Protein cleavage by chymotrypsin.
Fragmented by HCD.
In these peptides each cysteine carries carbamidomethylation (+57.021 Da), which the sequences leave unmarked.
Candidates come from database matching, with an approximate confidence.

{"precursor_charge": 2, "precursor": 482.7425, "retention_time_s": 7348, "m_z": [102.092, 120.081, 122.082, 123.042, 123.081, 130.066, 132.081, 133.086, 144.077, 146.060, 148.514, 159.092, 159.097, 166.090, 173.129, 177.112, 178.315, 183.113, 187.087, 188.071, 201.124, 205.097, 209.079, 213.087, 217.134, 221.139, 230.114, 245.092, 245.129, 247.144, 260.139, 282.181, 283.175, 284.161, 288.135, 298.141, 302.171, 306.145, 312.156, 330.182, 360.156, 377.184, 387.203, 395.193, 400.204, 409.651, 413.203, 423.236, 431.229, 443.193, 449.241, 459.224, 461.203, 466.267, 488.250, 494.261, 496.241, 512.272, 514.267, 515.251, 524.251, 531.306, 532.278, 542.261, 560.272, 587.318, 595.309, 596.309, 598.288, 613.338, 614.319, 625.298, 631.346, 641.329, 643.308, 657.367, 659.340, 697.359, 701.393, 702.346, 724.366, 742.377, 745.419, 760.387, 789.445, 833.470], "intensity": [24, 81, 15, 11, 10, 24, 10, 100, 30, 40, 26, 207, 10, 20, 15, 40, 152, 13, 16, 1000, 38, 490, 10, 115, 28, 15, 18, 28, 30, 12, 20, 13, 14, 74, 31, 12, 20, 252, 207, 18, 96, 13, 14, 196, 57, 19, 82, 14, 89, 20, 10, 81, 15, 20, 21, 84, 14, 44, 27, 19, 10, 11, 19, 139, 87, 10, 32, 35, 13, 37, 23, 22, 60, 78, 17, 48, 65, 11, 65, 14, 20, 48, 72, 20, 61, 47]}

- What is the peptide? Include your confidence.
  FPDVTVTW
Assignment confidence: 99%

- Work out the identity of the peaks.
  205.10 → y1
306.15 → y2
159.09 → W immonium
312.16 → int. PDV
542.26 → b5-18
360.16 → b3
431.23 → a4
560.27 → b5
413.20 → int. PDVT
120.08 → F immonium
459.22 → b4
641.33 → b6-18
284.16 → int. TVT-18
659.34 → b6
631.35 → a6
742.38 → b7-18
512.27 → int. PDVTV
288.14 → y2-18
245.13 → b2
217.13 → a2
488.25 → y4-18
760.39 → b7
302.17 → int. TVT
532.28 → a5
187.09 → y1-18
702.35 → y6-18
387.20 → y3-18
587.32 → y5-18

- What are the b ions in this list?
  b2, b3, b4, b5, b6 and b7.

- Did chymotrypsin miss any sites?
  Zero.

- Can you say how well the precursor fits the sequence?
  Taking 482.7424 as the calculated m/z, the error equals +0.3 ppm.